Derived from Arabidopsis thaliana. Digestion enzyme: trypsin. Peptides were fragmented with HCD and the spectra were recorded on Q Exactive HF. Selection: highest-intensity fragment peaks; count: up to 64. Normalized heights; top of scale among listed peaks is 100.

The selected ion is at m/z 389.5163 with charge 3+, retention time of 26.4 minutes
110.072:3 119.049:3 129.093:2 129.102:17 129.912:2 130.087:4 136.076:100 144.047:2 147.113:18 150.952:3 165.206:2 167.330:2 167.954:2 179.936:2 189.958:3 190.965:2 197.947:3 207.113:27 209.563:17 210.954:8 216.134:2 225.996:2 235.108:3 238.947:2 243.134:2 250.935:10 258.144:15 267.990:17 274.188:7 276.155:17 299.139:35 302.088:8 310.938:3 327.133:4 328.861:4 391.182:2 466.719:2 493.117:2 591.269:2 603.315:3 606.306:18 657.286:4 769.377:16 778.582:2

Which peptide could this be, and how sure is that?
AYYYSKDEK
Certainty: high, 99%

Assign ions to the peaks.
129.102: y1-H2O+, 130.087: y1-NH3+, 136.076: immonium Y, 147.113: y1+, 207.113: a2+, 216.134: int SK, 235.108: b2+, 258.144: y2-H2O+, 276.155: y2+, 299.139: int YY-CO, 327.133: int YY, 391.182: y3+, 466.719: y7++, 606.306: y5+, 769.377: y6+